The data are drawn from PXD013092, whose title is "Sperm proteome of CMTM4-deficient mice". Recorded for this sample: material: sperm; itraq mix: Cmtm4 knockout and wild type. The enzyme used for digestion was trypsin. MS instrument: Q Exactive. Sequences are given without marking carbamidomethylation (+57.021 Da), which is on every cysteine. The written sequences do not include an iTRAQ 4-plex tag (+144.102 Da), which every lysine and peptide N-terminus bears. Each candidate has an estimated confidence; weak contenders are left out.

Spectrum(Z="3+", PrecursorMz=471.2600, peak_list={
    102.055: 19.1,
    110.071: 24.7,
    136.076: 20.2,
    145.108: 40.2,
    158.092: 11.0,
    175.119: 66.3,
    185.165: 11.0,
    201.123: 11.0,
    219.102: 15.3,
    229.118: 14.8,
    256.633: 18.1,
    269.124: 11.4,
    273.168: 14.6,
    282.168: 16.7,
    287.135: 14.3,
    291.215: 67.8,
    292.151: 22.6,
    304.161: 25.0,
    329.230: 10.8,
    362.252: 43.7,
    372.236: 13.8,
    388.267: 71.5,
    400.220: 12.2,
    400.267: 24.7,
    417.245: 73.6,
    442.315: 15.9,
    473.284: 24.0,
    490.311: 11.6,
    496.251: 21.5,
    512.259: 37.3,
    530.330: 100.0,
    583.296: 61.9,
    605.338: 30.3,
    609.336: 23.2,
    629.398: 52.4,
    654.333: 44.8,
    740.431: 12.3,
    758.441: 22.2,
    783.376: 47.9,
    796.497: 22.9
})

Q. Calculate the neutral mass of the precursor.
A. It comes to 1410.758 Da, via (m/z − 1.00728) × 3.

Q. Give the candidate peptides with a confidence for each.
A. HTEAAEVLLER 99%

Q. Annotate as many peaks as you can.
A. 102.055 imm(E), 110.071 imm(H), 145.108 tag ion, 158.092 y1-NH3, 175.119 y1, 201.123 int. EV-CO, 229.118 int. EV, 256.633 b3 2+, 282.168 b1, 287.135 y2-NH3, 292.151 b4 2+, 304.161 y2, 400.220 y3-NH3, 417.245 y3, 512.259 b3, 530.330 y4, 583.296 b4, 629.398 y5, 654.333 b5, 740.431 y6-H2O, 758.441 y6, 783.376 b6

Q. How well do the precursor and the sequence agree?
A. m/z calculated: 471.2602. Resulting error: -0.5 ppm.

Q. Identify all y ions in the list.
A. y1, y2, y3, y4, y5 and y6.

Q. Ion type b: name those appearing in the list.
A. b1, b3, b4, b5 and b6.

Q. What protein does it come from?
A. 3-hydroxyisobutyryl-CoA hydrolase, mitochondrial (Hibch, Q8QZS1), residues 31 to 41.